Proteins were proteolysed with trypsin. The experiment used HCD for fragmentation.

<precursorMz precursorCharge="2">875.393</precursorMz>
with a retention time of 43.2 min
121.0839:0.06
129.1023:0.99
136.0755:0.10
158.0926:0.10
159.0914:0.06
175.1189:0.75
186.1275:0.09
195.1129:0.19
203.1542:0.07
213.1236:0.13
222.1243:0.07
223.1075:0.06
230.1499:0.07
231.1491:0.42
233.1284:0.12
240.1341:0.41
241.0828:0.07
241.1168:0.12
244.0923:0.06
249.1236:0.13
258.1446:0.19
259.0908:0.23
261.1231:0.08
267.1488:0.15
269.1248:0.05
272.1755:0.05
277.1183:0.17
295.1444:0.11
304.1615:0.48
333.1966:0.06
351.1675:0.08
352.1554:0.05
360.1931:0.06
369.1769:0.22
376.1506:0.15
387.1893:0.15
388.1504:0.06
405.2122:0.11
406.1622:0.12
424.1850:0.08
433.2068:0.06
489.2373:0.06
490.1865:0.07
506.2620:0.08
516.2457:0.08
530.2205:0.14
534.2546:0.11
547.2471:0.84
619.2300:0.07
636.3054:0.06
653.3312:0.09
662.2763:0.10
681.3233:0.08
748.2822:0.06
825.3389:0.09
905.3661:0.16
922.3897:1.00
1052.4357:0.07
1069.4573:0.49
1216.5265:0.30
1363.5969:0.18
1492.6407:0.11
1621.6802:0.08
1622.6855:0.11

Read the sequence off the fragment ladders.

With a charge of 2+, the precursor at m/z 875.393 amounts to 1748.771 Da as a neutral molecule.

y series, C-terminal end first, starting from the mass of water plus a proton (19.018):
y1 175.1189: +156.1011 = R
y2 304.1615: +129.0426 = E
y3 433.2068: +129.0453 = E
y4 547.2471: +114.0403 = N
y5 662.2763: +115.0292 = D
y6 825.3389: +163.0626 = Y
y7 922.3897: +97.0508 = P
y8 1069.4573: +147.0676 = F
y9 1216.5265: +147.0692 = F
y10 1363.5969: +147.0704 = F
y11 1492.6407: +129.0438 = E
y12 1621.6802: +129.0395 = E
Gap from the last y ion to MH+: 128.10 = K

Reading the b ions from the N-terminus, with a proton (1.007) as the start:
b2 258.1446: +257.1373 = tentatively E + K, or R + T, order unknown
b3 387.1893: +129.0447 = E
b4 534.2546: +147.0653 = F
b5 681.3233: +147.0687 = F

The match is the peptide KEEFFFPYDNEER. Its calculated mass is 1748.768 Da.

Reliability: 99%
Identified fragments:
922.3897  y7
547.2471  y4
175.1189  y1
1069.4573  y8
304.1615  y2
240.1341  b2-H2O
1216.5265  y9
259.0908  internal EE
369.1769  b3-H2O
258.1446  b2
1363.5969  y10
277.1183  internal EF
905.3661  y7-NH3
387.1893  b3
376.1506  internal PYD
267.1488  internal FF-CO
530.2205  y4-NH3
249.1236  internal EF-CO
233.1284  internal PY-CO
241.1168  b2-NH3
406.1622  internal EEF
534.2546  b4
295.1444  internal FF
1492.6407  y11
1622.6855  y12+i
158.0926  y1-NH3
136.0755  Y immonium
662.2763  y5
653.3312  a5
825.3389  y6
261.1231  internal PY
516.2457  b4-H2O
681.3233  b5
506.2620  a4
1621.6802  y12
424.1850  internal EFF
230.1499  a2
1052.4357  y8-NH3
241.0828  internal EE-H2O
748.2822  internal PYDNEE
388.1504  internal EEF-H2O
433.2068  y3
244.0923  internal NE